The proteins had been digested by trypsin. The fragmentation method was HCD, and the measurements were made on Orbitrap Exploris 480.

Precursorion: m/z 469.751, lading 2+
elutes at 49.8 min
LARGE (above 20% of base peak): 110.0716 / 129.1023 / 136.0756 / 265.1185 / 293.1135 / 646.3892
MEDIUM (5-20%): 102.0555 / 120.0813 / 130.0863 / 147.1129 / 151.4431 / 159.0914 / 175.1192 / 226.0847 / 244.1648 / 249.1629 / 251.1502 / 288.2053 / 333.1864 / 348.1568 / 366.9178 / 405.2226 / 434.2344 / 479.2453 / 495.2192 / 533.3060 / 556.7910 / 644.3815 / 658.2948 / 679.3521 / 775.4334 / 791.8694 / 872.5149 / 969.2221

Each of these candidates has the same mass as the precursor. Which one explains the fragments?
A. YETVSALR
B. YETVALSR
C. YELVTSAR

(C)
b and y ions matched to peaks: 5 for A, 4 for B and 7 for C.

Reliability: 99%
Peak identities:
102.0555 → imm E
136.0756 → imm Y
175.1192 → y1
265.1185 → a2
293.1135 → b2
333.1864 → y3
434.2344 → y4
533.3060 → y5
646.3892 → y6
775.4334 → y7